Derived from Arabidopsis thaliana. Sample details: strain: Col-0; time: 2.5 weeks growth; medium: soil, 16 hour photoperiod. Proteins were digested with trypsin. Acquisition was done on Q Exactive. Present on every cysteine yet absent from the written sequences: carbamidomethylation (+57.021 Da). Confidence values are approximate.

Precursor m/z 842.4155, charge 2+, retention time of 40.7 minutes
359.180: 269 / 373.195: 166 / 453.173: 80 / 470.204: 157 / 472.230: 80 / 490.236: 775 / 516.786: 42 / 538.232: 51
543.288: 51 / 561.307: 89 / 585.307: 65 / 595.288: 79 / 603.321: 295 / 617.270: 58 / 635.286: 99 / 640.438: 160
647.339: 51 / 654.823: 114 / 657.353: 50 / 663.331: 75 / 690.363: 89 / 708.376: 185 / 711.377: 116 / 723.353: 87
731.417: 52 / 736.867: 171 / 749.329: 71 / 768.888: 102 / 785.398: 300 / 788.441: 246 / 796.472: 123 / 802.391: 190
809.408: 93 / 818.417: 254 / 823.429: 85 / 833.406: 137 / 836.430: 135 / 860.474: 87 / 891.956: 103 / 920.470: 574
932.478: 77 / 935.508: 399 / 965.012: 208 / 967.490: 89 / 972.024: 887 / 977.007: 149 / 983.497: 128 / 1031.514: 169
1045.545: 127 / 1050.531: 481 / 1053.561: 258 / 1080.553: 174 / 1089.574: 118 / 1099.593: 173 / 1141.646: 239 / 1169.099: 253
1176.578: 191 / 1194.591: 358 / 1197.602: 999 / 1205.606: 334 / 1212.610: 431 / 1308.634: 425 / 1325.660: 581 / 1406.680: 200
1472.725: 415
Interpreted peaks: 470.204 b4-17 | 472.230 y4-18 | 490.236 y4 | 538.232 internal-FQFD | 585.307 y5-18 | 603.321 y5 | 617.270 b5-17 | 635.286 internal-PFQFD | 654.823 y11-17(2+) | 663.331 y11(2+) | 731.417 y6 | 736.867 y12(2+) | 749.329 b6 | 785.398 y13(2+) | 788.441 y7 | 833.406 prec-18(2+) | 935.508 y8 | 1050.531 y9 | 1176.578 b10-18 | 1194.591 b10 | 1197.602 y10 | 1308.634 y11-17 | 1325.660 y11 | 1406.680 b12 | 1472.725 y12
Putative IDs:
* NPFQFDFGKLPDMK: high, 99%
PTMs: none
Molecular formula: C79H114N18O21S
Explained intensity: 49%
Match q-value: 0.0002